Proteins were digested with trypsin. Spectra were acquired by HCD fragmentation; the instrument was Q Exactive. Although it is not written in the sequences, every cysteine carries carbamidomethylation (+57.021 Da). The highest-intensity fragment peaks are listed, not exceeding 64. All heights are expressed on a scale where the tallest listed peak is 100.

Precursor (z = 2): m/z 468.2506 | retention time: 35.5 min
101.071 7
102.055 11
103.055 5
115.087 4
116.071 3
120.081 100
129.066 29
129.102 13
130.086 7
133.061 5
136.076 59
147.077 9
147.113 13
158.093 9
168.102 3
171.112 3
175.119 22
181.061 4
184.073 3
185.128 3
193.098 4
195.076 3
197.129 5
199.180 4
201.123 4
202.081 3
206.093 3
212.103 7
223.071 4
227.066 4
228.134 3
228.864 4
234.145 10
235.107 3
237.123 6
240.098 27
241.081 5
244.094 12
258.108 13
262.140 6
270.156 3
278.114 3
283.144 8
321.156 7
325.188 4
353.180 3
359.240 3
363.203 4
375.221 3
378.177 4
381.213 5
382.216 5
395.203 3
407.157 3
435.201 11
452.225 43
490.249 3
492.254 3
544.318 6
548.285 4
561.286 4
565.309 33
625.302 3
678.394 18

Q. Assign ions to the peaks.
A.
175.12 → y1 +R
395.20 → y3 +GY
452.23 → y4 +G
565.31 → y5 +L
678.39 → y6 +I
258.11 → b2 +EQ
158.09 → y1-NH3
321.16 → y2-NH3
378.18 → y3-NH3
435.20 → y4-NH3
548.29 → y5-NH3
240.10 → b2-H2O
241.08 → b2-NH3
353.18 → b3-H2O
102.06 → a1
171.11 → LG internal
228.13 → LGG internal
278.11 → GGY internal
101.07 → immonium Q
136.08 → immonium Y

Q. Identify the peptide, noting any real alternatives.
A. EQILGGYR (high)

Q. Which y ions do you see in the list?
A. y1, y3, y4, y5 and y6.

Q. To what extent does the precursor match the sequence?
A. Calculated m/z: 468.2509; error: -0.6 ppm.

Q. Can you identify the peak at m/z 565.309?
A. The peak at m/z 565.309 is y5: the last 5 residues (LGGYR), charge 1+.